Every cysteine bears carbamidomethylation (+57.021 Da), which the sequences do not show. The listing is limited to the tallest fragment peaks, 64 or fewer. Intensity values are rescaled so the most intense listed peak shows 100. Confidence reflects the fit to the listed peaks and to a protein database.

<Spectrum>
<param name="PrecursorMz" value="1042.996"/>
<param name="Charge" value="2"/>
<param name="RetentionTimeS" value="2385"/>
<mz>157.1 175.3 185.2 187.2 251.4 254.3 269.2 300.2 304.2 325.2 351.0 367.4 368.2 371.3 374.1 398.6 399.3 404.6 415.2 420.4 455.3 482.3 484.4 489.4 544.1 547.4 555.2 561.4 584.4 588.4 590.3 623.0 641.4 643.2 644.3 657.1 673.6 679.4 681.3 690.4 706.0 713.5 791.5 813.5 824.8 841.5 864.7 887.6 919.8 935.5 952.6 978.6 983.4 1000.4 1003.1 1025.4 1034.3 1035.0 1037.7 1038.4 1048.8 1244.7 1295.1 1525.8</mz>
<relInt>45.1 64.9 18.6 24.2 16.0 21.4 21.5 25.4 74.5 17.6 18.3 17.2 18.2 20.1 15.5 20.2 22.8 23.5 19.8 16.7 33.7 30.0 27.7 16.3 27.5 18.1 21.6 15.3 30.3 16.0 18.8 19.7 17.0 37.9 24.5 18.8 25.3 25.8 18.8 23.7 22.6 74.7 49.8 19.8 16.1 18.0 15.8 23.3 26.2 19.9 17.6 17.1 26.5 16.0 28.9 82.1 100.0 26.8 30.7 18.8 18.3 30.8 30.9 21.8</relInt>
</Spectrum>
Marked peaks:
157.1: a2 or y1-H2O
175.3: y1
185.2: b2
304.2: y2
415.2: y3-H2O
455.3: b4
561.4: y4
584.4: b5
623.0: y10^2
690.4: y5
713.5: b6
791.5: y6
813.5: a7
841.5: b7
1034.3: p-H2O^2
1037.7: b9
1244.7: y10
Candidate: ALNREEQPVQETEQEER
Posterior probability: 0.99
Share of listed intensity explained: 38%
Backbone bonds with an ion: 11 of 16
Observed mass: 2083.977 Da
Order taken from the database: A1-L2, N3-R4, P8-V9, Q10-E11, Q14-E15

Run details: This sample is of Salmonella phage SPN3US origin. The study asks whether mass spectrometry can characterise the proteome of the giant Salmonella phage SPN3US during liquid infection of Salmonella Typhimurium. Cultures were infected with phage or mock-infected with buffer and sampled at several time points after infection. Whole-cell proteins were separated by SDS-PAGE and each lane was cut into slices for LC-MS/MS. Recorded for this sample: material: cells; medium: M9CA medium with glucose. The enzyme used for digestion was trypsin. Data were collected on Orbitrap Fusion Lumos. Fragment masses are of low resolution, good to about 0.5 m/z.